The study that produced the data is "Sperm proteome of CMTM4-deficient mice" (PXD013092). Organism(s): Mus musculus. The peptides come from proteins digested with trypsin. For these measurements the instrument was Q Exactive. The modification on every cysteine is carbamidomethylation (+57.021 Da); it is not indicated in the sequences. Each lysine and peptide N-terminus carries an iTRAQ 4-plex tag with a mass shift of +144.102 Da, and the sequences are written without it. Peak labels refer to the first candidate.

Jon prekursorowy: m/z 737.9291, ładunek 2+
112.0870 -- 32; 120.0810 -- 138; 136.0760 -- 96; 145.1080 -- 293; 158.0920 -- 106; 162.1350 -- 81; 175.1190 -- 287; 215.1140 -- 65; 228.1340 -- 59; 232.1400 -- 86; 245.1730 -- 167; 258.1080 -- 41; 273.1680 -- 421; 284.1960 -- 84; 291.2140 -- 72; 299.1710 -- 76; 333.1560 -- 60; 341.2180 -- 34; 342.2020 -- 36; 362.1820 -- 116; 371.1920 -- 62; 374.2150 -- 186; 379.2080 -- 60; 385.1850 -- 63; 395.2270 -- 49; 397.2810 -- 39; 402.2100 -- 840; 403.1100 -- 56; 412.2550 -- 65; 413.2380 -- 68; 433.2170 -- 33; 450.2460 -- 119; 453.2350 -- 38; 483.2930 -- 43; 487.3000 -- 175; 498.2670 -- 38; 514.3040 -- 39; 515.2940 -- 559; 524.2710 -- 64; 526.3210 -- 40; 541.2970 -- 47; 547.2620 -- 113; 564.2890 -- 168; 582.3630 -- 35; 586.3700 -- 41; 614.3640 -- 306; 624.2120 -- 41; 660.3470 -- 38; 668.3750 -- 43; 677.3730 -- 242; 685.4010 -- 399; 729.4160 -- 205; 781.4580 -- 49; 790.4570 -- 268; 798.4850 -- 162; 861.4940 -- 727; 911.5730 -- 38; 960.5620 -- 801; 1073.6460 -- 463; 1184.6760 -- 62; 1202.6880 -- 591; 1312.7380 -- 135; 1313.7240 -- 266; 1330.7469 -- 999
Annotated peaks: {"y1 +R": 175.1190, "y2 +G": 232.1400, "y3 +F": 379.2080, "y4 +A": 450.2460, "y5 +N": 564.2890, "y6 +L": 677.3730, "y7 +L": 790.4570, "y8 +A": 861.4940, "y9 +V": 960.5620, "y10 +I": 1073.6460, "y11 +E": 1202.6880, "b1 +Q": 273.1680, "b2 +E": 402.2100, "b3 +I": 515.2940, "b4 +V": 614.3640, "b5 +A": 685.4010, "b6 +L": 798.4850, "b7 +L": 911.5730, "y1-NH3": 158.0920, "y2-NH3": 215.1140, "y3-NH3": 362.1820, "y4-NH3": 433.2170, "y5-NH3": 547.2620, "y6-NH3": 660.3470, "y11-H2O": 1184.6760, "b2-NH3": 385.1850, "b3-NH3": 498.2670, "b5-NH3": 668.3750, "b6-NH3": 781.4580, "a1": 245.1730, "a2": 374.2150, "a3": 487.3000, "a4": 586.3700, "p-NH3^2": 729.4160, "int(LN)": 228.1340, "int(IVA)": 284.1960, "int(LNA)": 299.1710, "int(NAF)": 333.1560, "int(LLN)": 341.2180, "int(EIV)": 342.2020, "int(IVAL)": 397.2810, "int(ALLN)": 412.2550, "int(EIVA)": 413.2380, "immonium R-NH3": 112.0870, "immonium F": 120.0810, "intact tag": 145.1080}
Likeliest peptide: QEIVALLNAFGR (99%)
Elemental formula: C64[13C]3H111N18[15N]O18 | Error: +0.7 ppm | Intensity explained: 80% | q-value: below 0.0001 | Protein match: ERO1-like protein beta (Ero1b, Q8R2E9) | Protein's organism: Mus musculus